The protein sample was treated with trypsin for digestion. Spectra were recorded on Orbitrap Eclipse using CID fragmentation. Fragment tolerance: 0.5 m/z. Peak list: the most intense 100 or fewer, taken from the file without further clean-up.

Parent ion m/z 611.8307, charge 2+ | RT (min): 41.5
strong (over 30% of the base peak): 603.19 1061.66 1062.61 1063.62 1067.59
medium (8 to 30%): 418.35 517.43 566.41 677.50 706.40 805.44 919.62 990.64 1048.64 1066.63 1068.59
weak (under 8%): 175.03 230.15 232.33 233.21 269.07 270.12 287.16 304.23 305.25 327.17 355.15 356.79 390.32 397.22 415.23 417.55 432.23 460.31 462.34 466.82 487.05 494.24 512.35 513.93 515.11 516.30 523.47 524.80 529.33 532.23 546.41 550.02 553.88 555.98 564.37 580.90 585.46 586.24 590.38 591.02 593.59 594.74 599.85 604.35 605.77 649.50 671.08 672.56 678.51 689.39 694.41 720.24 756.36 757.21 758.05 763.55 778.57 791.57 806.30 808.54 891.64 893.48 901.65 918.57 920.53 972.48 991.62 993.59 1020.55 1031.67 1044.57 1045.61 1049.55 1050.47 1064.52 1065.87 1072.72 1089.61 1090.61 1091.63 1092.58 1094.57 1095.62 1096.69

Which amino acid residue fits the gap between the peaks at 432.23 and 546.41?
The separation is 114.18, consistent with asparagine (N) at residue mass 114.04.

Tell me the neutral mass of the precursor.
With 1.00728 as the proton mass, (m/z − 1.00728) × 2 = 1221.647 Da.

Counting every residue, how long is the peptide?
Its length is 7 residues.

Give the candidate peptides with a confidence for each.
(+304.21)-LVC(+57.02)NQER, almost certain

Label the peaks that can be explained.
287.16 is y2-NH3; 390.32 is a1; 418.35 is b1; 432.23 is y3; 517.43 is b2; 529.33 is y4-NH3; 546.41 is y4; 603.19 is precursor-H2O++; 677.50 is b3; 678.51 is b3 isotope; 689.39 is y5-NH3; 706.40 is y5; 791.57 is b4; 805.44 is y6; 806.30 is y6 isotope; 919.62 is b5; 920.53 is b5 isotope; 1048.64 is b6; 1049.55 is b6 isotope

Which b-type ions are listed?
b1, b2, b3, b4, b5 and b6.

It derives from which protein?
Anti-sigma factor antagonist (DEJ46_21615, A0A5P2AV06), residues 83 to 89; the same sequence is also encoded elsewhere (other genes: 3).

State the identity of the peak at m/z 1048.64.
At m/z 1048.64 the ion is b6, which denotes the first 6 residues (LVCNQE), charge 1+.

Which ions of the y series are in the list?
y3, y4, y5 and y6.